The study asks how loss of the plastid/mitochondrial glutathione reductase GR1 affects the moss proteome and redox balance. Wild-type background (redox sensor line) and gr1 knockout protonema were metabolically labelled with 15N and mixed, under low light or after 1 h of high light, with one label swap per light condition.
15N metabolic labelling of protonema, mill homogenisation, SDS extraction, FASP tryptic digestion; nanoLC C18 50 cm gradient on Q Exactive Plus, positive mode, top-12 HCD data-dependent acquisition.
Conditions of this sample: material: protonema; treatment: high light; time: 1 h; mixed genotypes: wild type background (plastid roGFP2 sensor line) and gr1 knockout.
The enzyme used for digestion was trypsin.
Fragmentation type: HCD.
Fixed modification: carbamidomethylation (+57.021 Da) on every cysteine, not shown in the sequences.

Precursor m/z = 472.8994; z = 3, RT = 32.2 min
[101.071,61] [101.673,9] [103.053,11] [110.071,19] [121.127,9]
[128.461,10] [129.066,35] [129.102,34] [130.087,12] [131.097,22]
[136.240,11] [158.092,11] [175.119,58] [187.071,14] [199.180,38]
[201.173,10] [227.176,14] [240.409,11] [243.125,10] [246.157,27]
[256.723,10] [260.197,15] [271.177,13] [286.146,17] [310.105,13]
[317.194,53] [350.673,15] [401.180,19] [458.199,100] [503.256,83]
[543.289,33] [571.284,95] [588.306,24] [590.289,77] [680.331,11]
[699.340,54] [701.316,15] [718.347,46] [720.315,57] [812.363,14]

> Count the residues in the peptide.
It has 13 residues.

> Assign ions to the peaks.
imm Q: 101.071
y1-17: 158.092
y1: 175.119
GE internal: 187.071
y5-18(2+): 243.125
y2: 246.157
b2: 286.146
y3: 317.194
y7-18(2+): 350.673
b3: 401.180
b4: 458.199
y5: 503.256
a5: 543.289
b5: 571.284
y6: 590.289
b6: 699.340
y7-17: 701.316
y7: 718.347

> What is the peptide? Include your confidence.
REDGLQQSGEAAR (prob. 99%)

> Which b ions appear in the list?
b2, b3, b4, b5 and b6.

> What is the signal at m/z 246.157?
The identity of the m/z 246.157 peak is y2: the last 2 residues (AR), charge 1+.

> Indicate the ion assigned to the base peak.
m/z 458.199 is b4: the first 4 residues (REDG), charge 1+.

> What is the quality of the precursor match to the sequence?
The m/z calculates to 472.8990, so the error is +0.7 ppm.